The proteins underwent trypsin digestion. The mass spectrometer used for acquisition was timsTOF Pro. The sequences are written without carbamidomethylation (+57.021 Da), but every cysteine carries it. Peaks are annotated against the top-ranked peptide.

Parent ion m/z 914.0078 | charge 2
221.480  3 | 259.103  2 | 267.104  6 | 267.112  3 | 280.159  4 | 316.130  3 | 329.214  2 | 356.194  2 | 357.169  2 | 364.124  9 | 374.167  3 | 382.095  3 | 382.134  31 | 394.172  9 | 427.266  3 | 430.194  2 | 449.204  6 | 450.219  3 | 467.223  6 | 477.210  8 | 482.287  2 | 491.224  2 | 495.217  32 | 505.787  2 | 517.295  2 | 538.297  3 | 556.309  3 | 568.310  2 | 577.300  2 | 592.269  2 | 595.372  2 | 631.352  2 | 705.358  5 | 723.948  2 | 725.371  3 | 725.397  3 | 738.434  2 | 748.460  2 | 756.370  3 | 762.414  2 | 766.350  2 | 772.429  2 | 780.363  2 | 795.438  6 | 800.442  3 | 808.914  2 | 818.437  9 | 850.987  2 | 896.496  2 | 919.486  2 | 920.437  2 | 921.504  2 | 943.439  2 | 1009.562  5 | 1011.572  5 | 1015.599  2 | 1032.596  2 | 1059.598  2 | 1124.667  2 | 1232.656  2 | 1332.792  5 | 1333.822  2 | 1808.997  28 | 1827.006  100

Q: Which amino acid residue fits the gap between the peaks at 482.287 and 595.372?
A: The gap comes to 113.085. The residue that fits is leucine or isoleucine (L/I), residue mass 113.084.

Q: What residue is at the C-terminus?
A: R = arginine.

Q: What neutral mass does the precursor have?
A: Mass (neutral) 1826.001 Da, computed as (m/z − 1.00728) × 2.

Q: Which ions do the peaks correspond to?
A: 267.112: b2 | 364.124: b3-H2O | 382.134: b3 | 467.223: a4 | 477.210: b4-H2O | 482.287: y4 | 495.217: b4 | 592.269: b5 | 595.372: y5 | 705.358: b6 | 795.438: y7 | 800.442: b7-H2O | 818.437: b7 | 919.486: b8 | 1009.562: y9 | 1232.656: b11 | 1332.792: y12 | 1827.006: precursor

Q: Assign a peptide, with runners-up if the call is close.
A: EHDLPLLTIAELVAHR
Certainty: near certain, 99%

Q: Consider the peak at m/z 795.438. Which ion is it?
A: The peak at m/z 795.438 is y7: the last 7 residues (AELVAHR), charge 1+.

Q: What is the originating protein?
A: Multifunctional fusion protein (ribA, A0A0H3C6U2), residues 182 to 197.

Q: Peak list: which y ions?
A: y4, y5, y7, y9 and y12.